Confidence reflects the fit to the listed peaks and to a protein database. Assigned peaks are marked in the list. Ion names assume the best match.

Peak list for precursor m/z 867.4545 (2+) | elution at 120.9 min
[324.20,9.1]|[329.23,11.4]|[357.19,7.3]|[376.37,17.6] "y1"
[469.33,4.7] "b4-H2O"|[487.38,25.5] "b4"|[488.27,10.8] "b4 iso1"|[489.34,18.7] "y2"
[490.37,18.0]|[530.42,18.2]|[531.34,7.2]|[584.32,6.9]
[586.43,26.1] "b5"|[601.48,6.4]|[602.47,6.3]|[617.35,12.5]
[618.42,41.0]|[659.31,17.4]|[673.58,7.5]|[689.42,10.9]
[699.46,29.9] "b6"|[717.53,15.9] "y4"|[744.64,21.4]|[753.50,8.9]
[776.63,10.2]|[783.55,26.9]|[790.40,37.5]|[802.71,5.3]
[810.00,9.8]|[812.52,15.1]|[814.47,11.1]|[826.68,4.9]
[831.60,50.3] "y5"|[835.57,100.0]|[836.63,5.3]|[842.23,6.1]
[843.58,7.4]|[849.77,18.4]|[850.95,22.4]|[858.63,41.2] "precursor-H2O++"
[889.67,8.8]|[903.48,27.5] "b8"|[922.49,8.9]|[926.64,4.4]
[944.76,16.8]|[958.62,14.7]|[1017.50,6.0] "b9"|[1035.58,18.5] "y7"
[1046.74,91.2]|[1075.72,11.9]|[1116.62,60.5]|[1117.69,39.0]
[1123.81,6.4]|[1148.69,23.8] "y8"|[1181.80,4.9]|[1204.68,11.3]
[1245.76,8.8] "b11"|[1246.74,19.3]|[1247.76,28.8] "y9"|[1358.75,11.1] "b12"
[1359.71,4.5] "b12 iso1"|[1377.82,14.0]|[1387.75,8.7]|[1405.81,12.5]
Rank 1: (+42.01)-MEPSVIM(+15.99)GNDIIK(+229.16) 0.99
Elemental formula: C72[13C]4H129N16[15N]O24S2
Precursor error: +0.1 ppm
Matched intensity: 31%
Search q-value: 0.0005
Species: Homo sapiens
Measured neutral mass: 1732.894 Da

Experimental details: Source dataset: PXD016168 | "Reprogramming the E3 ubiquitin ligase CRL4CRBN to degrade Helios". The sample analysed here came from Homo sapiens. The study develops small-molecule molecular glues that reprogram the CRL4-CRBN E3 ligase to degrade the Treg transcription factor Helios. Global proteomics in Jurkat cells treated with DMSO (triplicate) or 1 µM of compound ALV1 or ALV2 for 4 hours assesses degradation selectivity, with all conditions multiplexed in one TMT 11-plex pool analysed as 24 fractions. Conditions of this sample: run type: fraction series; strain: Jurkat; material: cells; health: T-cell acute lymphoblastic leukemia cell line; time: 4 hours; tmt channels: vehicle (DMSO) x3, ALV1 1 µM, ALV2 1 µM; fraction: 18. Digestion enzyme: trypsin. Tandem mass spectra were obtained on Orbitrap Fusion Lumos by means of CID fragmentation. Fragment tolerance: 0.5 m/z.